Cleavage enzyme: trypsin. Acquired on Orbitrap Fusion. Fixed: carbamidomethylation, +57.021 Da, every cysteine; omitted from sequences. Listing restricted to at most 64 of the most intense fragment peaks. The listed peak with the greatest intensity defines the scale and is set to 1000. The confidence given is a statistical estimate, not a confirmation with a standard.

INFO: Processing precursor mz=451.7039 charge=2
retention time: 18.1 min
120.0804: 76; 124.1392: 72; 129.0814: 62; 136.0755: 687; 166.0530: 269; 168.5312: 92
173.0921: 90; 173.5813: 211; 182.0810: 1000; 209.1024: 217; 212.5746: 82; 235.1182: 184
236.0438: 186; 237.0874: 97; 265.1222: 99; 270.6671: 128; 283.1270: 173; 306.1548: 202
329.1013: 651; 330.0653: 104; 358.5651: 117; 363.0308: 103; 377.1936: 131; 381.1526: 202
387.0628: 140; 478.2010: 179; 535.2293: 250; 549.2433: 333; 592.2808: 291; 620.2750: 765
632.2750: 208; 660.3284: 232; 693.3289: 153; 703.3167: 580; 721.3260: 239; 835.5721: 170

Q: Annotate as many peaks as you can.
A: 136.0755 imm. Y, 173.0921 int. AT, 182.0810 y1, 209.1024 int. HA, 235.1182 int. PH, 265.1222 y2-H2O, 283.1270 y2, 306.1548 b3, 377.1936 b4, 381.1526 int. HAGD, 478.2010 int. PHAGD, 549.2433 b6, 592.2808 a7, 620.2750 b7, 693.3289 a8, 703.3167 b8-H2O, 721.3260 b8

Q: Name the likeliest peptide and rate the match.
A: APHAGDATY [99%]

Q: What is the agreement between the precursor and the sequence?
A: A theoretical m/z of 451.7038 puts the error at +0.3 ppm.